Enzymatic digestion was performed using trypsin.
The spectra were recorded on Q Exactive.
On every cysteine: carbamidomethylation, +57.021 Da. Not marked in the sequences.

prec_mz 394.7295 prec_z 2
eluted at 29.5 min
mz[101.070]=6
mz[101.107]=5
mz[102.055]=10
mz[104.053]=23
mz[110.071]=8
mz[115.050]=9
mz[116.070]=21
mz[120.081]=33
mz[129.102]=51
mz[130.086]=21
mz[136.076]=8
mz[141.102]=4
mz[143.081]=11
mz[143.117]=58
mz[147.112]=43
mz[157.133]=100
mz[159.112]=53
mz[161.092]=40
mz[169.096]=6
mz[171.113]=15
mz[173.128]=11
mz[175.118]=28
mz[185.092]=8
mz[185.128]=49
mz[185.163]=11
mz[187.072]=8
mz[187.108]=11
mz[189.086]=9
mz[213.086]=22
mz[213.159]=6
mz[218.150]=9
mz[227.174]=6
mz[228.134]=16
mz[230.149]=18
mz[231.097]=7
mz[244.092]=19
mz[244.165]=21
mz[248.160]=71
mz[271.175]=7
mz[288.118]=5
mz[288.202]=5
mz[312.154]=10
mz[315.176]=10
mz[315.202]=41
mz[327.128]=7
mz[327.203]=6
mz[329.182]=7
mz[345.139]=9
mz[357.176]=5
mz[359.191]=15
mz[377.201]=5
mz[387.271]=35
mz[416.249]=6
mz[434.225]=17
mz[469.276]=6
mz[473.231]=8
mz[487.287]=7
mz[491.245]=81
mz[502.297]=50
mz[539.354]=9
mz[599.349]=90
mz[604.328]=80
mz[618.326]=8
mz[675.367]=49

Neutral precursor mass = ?
787.444 Da [(m/z − 1.00728) × 2].

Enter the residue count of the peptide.
Residue count: 8.

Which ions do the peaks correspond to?
147.112 → y1 +K
248.160 → y2 +T
377.201 → y3 +E
434.225 → y4 +G
491.245 → y5 +G
604.328 → y6 +L
675.367 → y7 +A
185.128 → b2 +LA
129.102 → y1-H2O
130.086 → y1-NH3
230.149 → y2-H2O
359.191 → y3-H2O
473.231 → y5-H2O
329.182 → y7-H2O++
157.133 → a2
228.134 → internal LGG
244.092 → internal GGE
288.118 → internal GET
345.139 → internal GGET
357.176 → internal LGGE
101.107 → imm K
102.055 → imm E

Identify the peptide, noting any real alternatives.
LALGGETK
Chance of being right: 99%

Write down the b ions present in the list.
b2.

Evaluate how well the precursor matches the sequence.
The calculated m/z is 394.7293, so the error is +0.6 ppm.

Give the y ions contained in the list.
y1, y2, y3, y4, y5, y6 and y7.